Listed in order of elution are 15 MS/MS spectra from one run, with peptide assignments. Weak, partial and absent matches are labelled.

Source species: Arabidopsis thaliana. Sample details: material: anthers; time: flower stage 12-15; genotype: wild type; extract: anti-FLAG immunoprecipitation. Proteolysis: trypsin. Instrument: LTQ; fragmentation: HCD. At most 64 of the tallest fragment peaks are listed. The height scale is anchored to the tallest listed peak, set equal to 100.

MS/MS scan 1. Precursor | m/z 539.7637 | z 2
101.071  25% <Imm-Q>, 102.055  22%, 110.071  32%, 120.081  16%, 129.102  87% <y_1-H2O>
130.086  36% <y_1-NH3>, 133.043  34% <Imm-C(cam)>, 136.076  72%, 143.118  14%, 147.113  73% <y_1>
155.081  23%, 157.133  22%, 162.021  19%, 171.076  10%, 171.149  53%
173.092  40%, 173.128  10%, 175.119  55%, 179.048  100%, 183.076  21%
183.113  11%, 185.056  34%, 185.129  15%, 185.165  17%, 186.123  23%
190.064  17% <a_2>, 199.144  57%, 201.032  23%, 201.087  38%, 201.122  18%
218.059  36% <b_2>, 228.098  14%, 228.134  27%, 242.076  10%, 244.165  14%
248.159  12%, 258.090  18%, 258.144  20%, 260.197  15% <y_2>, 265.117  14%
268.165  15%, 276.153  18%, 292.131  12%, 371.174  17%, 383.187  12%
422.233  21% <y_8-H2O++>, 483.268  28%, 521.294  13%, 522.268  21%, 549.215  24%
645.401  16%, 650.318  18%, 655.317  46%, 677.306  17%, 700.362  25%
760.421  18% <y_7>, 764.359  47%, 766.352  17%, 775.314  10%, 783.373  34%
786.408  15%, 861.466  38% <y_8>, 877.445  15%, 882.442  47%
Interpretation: GC[Carbamidomethyl]TDSAQVLK - 0.99

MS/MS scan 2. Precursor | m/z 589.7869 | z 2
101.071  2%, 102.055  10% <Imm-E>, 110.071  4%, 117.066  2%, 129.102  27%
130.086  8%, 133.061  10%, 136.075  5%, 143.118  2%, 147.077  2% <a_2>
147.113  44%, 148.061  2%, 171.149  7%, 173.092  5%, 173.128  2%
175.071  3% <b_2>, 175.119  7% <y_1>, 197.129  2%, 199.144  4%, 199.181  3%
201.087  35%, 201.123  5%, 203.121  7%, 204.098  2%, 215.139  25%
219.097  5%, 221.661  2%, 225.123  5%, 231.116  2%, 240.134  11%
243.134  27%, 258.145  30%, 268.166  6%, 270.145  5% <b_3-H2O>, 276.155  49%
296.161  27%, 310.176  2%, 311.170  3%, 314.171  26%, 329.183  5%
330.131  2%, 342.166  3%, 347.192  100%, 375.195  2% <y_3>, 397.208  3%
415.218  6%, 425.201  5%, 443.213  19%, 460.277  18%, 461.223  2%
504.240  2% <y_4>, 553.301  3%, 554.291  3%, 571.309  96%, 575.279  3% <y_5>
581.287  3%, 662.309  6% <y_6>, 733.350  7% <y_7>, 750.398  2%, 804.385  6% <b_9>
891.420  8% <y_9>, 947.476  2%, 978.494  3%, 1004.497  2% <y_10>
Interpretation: SSLSAASAEAER - 0.90

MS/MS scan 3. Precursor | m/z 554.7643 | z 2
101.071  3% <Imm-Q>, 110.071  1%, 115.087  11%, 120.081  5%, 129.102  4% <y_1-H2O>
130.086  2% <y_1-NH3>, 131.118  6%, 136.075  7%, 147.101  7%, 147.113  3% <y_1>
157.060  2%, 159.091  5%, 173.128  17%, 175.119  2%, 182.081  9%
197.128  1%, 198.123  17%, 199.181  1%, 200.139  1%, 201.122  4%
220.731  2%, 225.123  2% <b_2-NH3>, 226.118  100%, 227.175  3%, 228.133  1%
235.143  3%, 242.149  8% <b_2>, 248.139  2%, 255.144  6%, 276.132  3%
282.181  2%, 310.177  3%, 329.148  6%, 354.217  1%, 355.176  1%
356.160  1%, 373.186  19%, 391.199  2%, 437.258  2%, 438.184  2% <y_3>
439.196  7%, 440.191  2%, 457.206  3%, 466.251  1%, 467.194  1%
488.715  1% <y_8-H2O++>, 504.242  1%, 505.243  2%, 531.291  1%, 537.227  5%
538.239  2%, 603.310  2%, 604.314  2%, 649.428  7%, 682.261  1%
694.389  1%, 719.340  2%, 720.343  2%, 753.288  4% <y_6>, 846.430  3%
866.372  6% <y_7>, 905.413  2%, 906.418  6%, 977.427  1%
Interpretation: LQLAEDC[Carbamidomethyl]MK via the M+1 peak - 0.80

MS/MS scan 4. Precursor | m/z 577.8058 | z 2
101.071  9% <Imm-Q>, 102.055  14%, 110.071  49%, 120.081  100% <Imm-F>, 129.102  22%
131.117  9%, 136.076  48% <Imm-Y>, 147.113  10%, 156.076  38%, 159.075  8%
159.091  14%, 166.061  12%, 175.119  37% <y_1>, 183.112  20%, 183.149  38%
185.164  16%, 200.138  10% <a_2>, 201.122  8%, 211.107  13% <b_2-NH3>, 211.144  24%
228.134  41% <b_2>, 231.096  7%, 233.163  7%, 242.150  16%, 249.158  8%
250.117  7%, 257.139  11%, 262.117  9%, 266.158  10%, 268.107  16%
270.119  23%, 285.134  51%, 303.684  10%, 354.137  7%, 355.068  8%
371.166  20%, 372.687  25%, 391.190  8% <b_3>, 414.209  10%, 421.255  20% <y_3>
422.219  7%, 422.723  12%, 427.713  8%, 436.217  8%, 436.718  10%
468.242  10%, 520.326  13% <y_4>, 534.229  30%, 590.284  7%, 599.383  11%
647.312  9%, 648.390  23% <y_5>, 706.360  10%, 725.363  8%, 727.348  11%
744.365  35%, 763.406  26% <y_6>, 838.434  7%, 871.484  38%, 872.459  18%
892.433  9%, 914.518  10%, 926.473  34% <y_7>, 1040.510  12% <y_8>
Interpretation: LNYDQVFVR via the M+1 peak - 0.99

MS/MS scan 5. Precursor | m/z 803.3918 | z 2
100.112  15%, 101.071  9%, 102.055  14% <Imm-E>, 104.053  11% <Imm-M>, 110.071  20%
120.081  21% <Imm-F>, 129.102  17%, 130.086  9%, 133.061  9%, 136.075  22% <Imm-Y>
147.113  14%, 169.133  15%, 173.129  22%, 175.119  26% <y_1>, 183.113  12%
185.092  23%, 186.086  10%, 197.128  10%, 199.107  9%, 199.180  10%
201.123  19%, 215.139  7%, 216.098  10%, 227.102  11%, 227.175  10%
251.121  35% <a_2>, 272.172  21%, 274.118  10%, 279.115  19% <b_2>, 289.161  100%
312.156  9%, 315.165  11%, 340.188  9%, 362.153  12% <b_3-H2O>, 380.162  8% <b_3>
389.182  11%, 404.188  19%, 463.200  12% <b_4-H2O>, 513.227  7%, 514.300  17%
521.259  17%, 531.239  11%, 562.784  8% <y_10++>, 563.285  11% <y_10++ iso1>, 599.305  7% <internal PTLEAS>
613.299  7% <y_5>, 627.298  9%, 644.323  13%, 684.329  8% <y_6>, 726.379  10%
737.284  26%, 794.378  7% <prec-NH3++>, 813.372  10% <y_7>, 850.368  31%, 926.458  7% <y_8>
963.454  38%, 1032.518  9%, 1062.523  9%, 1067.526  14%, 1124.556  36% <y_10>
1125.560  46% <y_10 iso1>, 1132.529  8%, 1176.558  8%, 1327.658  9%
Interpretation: MFTTPTLEASYSTR via the M+1 peak - 0.90

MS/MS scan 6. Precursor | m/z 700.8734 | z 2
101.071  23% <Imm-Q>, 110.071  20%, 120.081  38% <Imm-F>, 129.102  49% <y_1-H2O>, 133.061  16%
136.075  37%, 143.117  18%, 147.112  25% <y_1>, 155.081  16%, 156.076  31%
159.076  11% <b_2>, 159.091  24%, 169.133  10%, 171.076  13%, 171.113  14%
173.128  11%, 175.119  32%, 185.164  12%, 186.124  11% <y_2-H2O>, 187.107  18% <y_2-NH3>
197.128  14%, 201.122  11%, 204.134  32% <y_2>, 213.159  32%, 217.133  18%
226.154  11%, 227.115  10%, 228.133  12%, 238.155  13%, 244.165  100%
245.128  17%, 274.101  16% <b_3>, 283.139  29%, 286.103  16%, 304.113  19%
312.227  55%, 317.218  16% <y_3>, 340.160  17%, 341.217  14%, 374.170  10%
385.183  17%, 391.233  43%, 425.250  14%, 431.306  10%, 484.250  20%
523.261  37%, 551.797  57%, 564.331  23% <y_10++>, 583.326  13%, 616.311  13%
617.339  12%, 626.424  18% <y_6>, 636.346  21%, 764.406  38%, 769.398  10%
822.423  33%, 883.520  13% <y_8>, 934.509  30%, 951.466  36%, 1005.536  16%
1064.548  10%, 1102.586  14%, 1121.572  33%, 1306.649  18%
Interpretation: TGDPFEQPVIIGK - 0.90

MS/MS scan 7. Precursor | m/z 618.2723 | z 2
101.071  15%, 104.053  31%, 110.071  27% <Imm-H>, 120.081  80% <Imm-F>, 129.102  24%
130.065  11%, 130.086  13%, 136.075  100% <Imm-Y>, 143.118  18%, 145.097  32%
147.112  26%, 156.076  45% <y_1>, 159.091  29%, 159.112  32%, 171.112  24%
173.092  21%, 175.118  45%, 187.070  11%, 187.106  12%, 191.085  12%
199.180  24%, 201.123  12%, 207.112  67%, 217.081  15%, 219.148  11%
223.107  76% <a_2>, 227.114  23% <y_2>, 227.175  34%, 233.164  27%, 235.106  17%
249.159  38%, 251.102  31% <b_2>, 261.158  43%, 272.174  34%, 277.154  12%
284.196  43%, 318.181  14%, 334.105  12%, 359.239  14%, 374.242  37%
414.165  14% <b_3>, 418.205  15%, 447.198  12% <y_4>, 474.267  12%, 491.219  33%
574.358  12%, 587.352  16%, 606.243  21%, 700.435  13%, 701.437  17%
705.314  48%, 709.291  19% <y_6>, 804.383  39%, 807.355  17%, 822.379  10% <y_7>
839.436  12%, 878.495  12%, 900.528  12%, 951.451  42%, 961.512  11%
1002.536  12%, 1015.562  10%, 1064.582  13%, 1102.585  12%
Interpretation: SYYLFDGYAH - 0.80

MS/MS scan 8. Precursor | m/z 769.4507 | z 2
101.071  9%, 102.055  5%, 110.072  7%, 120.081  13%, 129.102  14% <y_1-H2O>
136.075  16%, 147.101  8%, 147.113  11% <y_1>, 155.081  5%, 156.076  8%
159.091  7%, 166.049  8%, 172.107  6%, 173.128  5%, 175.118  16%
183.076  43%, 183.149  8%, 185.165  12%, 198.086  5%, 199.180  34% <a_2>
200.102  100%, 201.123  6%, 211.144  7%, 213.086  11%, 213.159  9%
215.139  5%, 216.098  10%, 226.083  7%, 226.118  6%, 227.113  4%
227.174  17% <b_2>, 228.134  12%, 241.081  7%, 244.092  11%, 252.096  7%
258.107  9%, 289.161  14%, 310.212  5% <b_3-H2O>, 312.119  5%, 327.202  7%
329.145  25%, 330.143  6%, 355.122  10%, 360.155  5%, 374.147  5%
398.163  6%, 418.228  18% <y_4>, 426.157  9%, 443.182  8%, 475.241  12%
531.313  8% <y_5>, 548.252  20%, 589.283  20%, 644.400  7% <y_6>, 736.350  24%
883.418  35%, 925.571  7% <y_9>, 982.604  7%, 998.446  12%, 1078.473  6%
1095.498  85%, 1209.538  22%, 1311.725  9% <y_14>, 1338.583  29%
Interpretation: IITGGNGPALLIN[Deamidated]GVK - 0.85

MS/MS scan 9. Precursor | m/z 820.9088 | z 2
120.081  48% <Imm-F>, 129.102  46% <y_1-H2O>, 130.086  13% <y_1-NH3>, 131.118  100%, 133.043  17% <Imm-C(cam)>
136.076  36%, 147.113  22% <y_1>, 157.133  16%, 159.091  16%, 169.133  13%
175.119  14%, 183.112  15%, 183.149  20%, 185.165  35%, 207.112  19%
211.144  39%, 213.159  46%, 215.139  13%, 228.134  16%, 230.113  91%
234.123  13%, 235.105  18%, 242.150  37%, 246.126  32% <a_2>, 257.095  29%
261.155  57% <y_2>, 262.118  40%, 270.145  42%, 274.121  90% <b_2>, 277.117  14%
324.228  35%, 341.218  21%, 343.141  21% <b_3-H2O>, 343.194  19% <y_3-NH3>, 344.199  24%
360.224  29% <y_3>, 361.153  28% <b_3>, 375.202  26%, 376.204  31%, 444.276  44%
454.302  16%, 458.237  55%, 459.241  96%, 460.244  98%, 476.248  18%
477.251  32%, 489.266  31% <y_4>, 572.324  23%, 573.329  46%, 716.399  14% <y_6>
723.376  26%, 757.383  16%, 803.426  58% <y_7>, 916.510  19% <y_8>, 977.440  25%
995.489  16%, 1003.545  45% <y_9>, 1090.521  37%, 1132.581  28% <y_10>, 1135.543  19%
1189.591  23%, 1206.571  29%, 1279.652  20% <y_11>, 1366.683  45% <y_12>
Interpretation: LC[Carbamidomethyl]SFESLSNLEVNK via the M+1 peak - 0.99

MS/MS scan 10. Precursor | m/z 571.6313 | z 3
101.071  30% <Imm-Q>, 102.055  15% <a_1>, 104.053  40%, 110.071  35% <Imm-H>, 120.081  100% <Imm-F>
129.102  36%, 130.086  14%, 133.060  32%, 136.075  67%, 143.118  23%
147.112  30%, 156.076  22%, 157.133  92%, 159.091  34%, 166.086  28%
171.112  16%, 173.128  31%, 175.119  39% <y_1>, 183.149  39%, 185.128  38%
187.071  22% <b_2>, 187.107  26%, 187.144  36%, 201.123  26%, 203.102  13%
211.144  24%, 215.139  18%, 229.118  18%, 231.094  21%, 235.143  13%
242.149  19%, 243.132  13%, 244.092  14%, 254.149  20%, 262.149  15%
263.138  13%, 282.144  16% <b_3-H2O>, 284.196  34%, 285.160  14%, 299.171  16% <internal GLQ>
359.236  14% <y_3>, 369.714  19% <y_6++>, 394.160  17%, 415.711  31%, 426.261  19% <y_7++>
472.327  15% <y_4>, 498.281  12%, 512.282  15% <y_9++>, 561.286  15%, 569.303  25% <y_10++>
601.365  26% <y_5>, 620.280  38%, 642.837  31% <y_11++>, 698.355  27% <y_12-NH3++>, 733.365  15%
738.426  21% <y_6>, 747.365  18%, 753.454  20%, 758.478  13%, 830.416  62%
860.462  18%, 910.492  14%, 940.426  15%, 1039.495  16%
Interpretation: EGLQFNGDLHEIALR via the M+1 peak - 0.99

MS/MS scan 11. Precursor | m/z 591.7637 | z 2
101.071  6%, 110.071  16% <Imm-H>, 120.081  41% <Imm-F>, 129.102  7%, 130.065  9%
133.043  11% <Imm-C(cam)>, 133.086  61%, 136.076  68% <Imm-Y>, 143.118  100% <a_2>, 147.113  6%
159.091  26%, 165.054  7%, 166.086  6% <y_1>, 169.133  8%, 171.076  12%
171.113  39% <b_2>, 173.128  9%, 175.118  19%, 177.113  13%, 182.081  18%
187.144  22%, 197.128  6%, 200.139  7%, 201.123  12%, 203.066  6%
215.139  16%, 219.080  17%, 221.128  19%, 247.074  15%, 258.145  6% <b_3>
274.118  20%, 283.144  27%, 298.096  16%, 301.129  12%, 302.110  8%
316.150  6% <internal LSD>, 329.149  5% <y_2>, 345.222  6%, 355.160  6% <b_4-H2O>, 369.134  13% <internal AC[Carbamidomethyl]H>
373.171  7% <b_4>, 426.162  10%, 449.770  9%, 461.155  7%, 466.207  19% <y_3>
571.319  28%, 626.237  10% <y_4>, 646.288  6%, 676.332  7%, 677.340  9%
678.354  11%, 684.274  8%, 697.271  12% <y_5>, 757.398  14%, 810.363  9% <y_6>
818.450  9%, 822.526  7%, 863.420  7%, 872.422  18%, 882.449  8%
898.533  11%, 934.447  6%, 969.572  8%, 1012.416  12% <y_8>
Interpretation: GLSDLAC[Carbamidomethyl]HYF - 0.99

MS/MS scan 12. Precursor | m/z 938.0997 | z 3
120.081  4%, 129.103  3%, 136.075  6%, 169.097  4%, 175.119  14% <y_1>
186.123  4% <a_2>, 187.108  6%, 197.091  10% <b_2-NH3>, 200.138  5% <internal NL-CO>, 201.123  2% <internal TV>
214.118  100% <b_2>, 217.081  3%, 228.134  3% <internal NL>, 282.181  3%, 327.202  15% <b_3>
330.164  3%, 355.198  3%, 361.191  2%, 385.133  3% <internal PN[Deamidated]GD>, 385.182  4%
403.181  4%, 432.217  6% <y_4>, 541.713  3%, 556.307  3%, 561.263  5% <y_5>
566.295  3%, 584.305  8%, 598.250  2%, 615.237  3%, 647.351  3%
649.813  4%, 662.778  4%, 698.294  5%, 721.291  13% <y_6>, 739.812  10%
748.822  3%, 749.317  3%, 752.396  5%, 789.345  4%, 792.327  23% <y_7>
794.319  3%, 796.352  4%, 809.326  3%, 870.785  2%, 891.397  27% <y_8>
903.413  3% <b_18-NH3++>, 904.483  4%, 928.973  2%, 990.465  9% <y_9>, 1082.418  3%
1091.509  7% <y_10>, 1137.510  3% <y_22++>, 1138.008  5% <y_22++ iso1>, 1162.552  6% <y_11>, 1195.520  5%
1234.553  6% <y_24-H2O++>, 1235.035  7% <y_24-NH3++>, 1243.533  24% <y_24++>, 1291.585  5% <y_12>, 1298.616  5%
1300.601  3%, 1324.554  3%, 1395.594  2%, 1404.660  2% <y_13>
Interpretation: VNLPN[Deamidated]GDMVGHTGDIEATVVAC[Carbamidomethyl]EAADR - 0.85

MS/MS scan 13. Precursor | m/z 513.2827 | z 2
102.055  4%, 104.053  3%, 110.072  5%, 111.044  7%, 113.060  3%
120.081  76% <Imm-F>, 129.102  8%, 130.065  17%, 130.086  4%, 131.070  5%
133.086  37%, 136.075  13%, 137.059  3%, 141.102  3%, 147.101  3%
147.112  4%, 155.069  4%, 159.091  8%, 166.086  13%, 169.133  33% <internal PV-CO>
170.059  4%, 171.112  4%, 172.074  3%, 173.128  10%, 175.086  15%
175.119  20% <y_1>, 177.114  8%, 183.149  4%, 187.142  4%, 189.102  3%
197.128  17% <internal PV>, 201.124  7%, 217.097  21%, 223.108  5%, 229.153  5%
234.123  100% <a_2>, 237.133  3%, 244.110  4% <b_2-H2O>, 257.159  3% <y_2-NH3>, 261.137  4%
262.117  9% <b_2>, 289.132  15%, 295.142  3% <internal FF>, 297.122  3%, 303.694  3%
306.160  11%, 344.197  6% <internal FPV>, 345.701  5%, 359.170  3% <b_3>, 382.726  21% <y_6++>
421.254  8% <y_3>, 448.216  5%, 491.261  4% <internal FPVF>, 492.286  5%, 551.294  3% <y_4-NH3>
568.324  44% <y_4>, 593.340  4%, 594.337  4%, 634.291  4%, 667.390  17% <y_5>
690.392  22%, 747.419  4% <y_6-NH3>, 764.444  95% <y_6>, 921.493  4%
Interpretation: NFPVFFVR - 0.99

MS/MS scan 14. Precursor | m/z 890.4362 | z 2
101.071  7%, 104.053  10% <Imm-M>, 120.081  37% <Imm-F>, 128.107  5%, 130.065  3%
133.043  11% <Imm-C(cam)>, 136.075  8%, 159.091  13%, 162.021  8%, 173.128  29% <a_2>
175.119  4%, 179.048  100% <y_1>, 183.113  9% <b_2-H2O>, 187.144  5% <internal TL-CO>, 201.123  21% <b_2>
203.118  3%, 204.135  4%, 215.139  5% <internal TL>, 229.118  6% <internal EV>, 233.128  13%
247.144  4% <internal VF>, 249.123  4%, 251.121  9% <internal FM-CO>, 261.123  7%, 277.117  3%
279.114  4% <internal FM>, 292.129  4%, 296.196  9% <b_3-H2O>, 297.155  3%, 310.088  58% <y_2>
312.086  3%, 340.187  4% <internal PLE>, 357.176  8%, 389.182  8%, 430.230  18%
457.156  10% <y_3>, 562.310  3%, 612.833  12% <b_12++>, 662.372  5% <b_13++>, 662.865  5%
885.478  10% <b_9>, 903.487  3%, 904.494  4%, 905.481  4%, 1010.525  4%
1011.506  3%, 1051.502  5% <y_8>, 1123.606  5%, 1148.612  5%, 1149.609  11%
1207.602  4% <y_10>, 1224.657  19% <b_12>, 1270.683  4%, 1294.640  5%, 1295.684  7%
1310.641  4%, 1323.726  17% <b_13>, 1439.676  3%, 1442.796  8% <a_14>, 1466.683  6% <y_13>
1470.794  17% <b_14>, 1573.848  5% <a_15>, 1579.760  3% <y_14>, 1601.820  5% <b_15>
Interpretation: VTLGDSGVRPLEVFMC[Carbamidomethyl] - 0.90
Protein: Small COPII coat GTPase SAR1B (SAR1B, Q01474)
Residues: 158-173

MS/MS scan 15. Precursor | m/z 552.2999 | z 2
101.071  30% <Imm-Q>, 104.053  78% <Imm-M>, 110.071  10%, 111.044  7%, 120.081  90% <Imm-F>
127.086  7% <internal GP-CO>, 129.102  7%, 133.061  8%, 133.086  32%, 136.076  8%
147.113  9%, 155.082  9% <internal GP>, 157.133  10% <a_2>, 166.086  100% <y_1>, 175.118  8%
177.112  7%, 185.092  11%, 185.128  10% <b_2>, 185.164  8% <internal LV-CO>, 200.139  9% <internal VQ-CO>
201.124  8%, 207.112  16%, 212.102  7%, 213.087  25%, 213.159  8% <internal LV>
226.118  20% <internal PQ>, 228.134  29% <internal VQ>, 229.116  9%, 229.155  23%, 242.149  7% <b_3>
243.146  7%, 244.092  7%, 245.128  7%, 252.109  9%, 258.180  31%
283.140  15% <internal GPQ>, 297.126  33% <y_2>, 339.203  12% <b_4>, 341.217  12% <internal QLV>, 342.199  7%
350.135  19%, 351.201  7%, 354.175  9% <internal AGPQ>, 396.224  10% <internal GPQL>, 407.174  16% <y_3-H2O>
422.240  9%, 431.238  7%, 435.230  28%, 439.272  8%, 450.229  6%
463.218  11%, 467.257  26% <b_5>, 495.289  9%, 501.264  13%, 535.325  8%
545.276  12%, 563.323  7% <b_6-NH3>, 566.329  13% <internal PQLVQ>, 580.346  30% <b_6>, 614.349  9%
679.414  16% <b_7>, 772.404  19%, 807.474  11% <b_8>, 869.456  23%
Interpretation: LAGPQLVQMF - 0.99